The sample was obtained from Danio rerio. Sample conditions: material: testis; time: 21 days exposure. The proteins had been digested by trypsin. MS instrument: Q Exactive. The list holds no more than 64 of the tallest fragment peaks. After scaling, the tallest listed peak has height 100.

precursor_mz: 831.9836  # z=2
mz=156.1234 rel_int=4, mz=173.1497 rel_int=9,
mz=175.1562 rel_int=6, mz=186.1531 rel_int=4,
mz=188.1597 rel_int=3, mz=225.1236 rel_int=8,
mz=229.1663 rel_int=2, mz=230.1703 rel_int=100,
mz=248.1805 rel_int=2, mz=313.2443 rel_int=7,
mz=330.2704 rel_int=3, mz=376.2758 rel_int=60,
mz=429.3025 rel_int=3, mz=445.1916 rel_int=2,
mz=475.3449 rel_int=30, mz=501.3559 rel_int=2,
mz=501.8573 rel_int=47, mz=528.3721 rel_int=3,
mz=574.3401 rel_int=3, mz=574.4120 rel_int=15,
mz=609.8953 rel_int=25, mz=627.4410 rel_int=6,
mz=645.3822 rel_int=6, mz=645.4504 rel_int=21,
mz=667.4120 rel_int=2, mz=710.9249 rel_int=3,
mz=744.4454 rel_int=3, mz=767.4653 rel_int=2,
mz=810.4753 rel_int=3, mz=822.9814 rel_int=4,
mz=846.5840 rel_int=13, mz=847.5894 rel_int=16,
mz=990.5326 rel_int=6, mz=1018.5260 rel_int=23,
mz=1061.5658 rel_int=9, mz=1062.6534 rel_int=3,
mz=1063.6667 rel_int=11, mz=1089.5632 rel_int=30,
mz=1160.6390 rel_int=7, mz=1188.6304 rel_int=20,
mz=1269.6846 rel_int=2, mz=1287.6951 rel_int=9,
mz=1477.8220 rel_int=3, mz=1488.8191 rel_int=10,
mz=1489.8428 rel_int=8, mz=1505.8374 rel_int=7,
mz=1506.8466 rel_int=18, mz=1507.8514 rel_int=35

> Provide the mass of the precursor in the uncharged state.
1661.953 Da [(m/z − 1.00728) × 2].

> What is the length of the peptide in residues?
Its length is 11 residues.

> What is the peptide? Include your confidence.
(+42.01)-SLSDTDK(+229.16)AVVK(+229.16)
Certainty: firm

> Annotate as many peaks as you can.
b2-H2O 225.1236
whole tag 230.1703
y1 376.2758
internal-K(+229.16)A 429.3025
b4 445.1916
y2 475.3449
y5²⁺ 501.8573
internal-K(+229.16)AV 528.3721
internal-TDK(+229.16) 574.3401
y3 574.4120
y7²⁺ 609.8953
y4-H2O 627.4410
y4 645.4504
y8²⁺ 667.4120
y9²⁺ 710.9249
y10²⁺ 767.4653
precursor-H2O²⁺ 822.9814
a7 990.5326
b7 1018.5260
a8 1061.5658
b8 1089.5632
a9 1160.6390
b9 1188.6304
b10-H2O 1269.6846
b10 1287.6951

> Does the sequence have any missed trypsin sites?
Number missed: 1, directly after K7.

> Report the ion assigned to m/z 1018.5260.
The m/z 1018.5260 peak is b7, meaning the first 7 residues (SLSDTDK), charge 1+.

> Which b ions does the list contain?
b4, b7, b8, b9 and b10.